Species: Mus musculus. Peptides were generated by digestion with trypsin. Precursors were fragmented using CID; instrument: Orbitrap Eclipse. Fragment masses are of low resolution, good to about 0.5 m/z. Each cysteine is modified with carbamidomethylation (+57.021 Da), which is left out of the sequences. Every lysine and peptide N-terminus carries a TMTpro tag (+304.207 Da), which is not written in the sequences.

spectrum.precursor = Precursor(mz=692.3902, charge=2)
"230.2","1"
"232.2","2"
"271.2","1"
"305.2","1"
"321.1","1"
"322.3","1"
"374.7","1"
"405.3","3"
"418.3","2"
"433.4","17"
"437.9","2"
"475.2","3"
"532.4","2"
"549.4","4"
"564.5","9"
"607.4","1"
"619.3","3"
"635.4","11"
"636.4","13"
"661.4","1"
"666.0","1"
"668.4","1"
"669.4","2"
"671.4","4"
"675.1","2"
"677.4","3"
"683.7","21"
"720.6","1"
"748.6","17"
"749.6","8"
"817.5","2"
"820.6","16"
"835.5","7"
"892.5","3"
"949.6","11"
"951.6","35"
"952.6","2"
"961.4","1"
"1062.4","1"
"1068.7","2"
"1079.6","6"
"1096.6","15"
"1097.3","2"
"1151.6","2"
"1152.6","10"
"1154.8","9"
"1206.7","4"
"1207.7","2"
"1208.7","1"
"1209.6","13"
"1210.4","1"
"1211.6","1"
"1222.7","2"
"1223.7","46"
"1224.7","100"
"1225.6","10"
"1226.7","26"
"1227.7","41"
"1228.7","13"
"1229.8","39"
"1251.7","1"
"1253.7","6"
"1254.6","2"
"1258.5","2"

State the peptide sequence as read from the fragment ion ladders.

Precursor: m/z 692.3902; charge: 2+; neutral mass: 1382.766 Da.

y ladder from the C-terminus, baseline water + proton = 19.018:
y 549.4: +530.4 = an unread stretch
y 636.4: +87.0 = S
y 820.6: +184.2 = perhaps A + L/I, or P + S (order unknown)
y 951.6: +131.0 = M
Remainder from the last y ion to MH+: 432.2 = Q with the terminal +304.21

b ions in order from the N-terminus, measured from a proton (1.007):
b1 433.4: +432.4 = Q with the terminal +304.21
b2 564.5: +131.1 = M
b3 635.4: +70.9 = A
b4 748.6: +113.2 = L/I
b5 835.5: +86.9 = S
b6 892.5: +57.0 = G
b7 949.6: +57.1 = G
b8 1096.6: +147.0 = F
b9 1209.6: +113.0 = L/I
Step from the last b ion to MH+ less water: 156.2 = R

The matching peptide is QMAISGGFIR; 1382.766 Da is its calculated mass. The ladders do not distinguish L from I.

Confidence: 99%
Peak labels: 951.6 y9, 683.7 prec-H2O 2+, 433.4 b1, 748.6 b4, 820.6 y8, 1096.6 b8, 1209.6 b9, 636.4 y6, 635.4 b3, 949.6 b7, 564.5 b2, 835.5 b5, 1079.6 b8-NH3, 549.4 y5, 405.3 a1, 619.3 y6-NH3, 892.5 b6, 1068.7 a8, 952.6 y9 isotope